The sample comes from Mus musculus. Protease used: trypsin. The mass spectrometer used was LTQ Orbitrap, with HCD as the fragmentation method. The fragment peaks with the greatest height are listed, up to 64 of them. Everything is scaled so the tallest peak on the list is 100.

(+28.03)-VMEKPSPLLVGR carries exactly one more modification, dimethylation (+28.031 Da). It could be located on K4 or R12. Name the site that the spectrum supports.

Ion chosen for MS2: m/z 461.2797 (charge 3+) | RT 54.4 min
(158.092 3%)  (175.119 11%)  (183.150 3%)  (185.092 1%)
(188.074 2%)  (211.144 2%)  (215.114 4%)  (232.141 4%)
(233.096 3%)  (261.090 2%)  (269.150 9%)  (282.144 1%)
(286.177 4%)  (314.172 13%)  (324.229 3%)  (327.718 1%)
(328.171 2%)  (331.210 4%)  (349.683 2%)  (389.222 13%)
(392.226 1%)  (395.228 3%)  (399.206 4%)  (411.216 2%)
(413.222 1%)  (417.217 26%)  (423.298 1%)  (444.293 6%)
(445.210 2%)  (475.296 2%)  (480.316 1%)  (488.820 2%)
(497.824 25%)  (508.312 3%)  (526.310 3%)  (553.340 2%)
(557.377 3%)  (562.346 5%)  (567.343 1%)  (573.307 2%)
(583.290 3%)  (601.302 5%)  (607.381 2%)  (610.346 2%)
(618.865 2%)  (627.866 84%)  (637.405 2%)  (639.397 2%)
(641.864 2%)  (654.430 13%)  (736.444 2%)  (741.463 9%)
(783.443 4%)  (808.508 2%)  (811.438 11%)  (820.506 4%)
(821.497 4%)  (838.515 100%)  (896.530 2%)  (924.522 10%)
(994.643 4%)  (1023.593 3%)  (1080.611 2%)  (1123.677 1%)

The answer is K4, corresponding to (+28.03)-VMEK(+28.03)PSPLLVGR. A fit to y1 at 175.119, y6 at 654.430 and y8 at 838.515 is obtained with K4 and not with R12.

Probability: 90%
Peak assignments: 158.092 y1-NH3; 175.119 y1; 183.150 internal PL-CO; 185.092 internal PS; 211.144 internal PL; 215.114 y2-NH3; 232.141 y2; 233.096 internal ME-CO; 261.090 internal ME; 282.144 internal PSP; 286.177 internal EK(+28.03); 324.229 internal PLL; 327.718 y6^2; 331.210 y3; 395.228 internal PSPL; 399.206 internal MEK(+28.03)-H2O; 417.217 internal MEK(+28.03); 423.298 internal PLLV; 444.293 y4; 480.316 internal PLLVG; 488.820 y9-H2O^2; 497.824 y9^2; 508.312 internal PSPLL; 526.310 b9^2; 553.340 y10-H2O^2; 557.377 y5; 562.346 y10^2; 607.381 internal PSPLLV; 618.865 y11-H2O^2; 627.866 y11^2; 637.405 y6-NH3; 654.430 y6; 741.463 y7; 820.506 y8-H2O; 838.515 y8; 994.643 y9; 1123.677 y10